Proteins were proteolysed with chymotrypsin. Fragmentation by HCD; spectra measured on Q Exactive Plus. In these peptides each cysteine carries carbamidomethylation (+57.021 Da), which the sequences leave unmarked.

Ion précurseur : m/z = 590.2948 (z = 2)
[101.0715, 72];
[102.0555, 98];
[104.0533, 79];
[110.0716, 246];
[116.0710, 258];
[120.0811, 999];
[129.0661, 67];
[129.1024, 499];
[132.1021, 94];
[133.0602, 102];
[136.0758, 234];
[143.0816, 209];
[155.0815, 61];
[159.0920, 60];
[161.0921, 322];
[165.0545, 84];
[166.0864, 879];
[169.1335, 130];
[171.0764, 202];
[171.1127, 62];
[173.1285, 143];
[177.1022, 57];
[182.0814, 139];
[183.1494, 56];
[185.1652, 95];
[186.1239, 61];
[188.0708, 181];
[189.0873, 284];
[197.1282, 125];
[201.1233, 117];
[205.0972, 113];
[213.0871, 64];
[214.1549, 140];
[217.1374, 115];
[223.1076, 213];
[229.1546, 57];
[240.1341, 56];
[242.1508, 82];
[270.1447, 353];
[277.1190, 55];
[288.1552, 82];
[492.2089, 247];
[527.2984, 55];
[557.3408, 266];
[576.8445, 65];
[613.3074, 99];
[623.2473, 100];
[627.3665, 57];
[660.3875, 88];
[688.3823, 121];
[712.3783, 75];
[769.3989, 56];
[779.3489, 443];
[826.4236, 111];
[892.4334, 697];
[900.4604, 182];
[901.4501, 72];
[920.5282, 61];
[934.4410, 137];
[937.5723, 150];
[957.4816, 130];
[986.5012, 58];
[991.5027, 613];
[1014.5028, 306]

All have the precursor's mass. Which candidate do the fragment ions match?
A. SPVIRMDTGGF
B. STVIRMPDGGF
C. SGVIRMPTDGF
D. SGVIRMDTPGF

B - STVIRMPDGGF. Matched b and y ions by option: 5 for A, 14 for B, 4 for C and 4 for D.

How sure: 99%
Matched peaks: 166.0864 is y1; 223.1076 is y2; 492.2089 is y5; 623.2473 is y6; 779.3489 is y7; 892.4334 is y8; 991.5027 is y9; 189.0873 is b2; 288.1552 is b3; 557.3408 is b5; 688.3823 is b6; 900.4604 is b8; 957.4816 is b9; 1014.5028 is b10; 205.0972 is y2-H2O; 171.0764 is b2-H2O; 270.1447 is b3-H2O; 161.0921 is a2; 660.3875 is a6; 173.1285 is TV-CO internal; 201.1233 is TV internal; 213.0871 is PD internal; 104.0533 is immonium M; 120.0811 is immonium F